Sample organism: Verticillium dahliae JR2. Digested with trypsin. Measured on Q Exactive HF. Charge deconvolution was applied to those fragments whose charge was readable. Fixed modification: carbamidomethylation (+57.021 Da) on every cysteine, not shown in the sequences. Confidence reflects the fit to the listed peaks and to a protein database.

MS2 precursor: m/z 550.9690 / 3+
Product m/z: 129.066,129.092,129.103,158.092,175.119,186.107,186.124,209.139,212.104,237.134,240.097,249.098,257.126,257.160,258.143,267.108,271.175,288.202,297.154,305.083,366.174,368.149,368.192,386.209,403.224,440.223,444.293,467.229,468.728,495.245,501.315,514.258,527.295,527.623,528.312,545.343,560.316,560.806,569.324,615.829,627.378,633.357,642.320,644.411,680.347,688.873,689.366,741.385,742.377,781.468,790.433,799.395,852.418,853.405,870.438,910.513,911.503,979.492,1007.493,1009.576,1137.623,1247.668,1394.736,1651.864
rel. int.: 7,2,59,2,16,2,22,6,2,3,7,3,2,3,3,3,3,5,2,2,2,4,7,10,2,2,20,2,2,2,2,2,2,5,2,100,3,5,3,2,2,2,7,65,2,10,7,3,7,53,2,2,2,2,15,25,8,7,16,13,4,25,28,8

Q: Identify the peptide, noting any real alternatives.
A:
1. AGKEQQVEHVTGVLR, firm

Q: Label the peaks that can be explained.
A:
  545.34 y5
  644.41 y6
  781.47 y7
  1394.74 y12
  1247.67 y11-H2O
  910.51 y8
  186.12 int GK
  444.29 y4
  1007.49 b9
  175.12 y1
  870.44 b8
  1009.58 y9
  688.87 y12-H2O²⁺
  386.21 b4
  979.49 a9
  642.32 b6
  368.19 b4-H2O
  129.07 b2
  689.37 y12-NH3²⁺
  209.14 int HV-CO
  288.20 y2
  560.81 y10-NH3²⁺
  1137.62 y10
  271.18 y2-NH3
  560.32 y10-H2O²⁺
  741.39 b7
  569.32 y10²⁺
  258.14 int KE
  257.16 b3
  237.13 int HV
  267.11 int EH
  249.10 int EH-H2O
  514.26 b5
  257.13 int QQ
  852.42 b8-H2O
  158.09 y1-NH3
  853.41 b8-NH3
  627.38 y6-NH3
  633.36 y11²⁺
  790.43 y14²⁺
  528.31 y5-NH3
  495.25 b9-H2O²⁺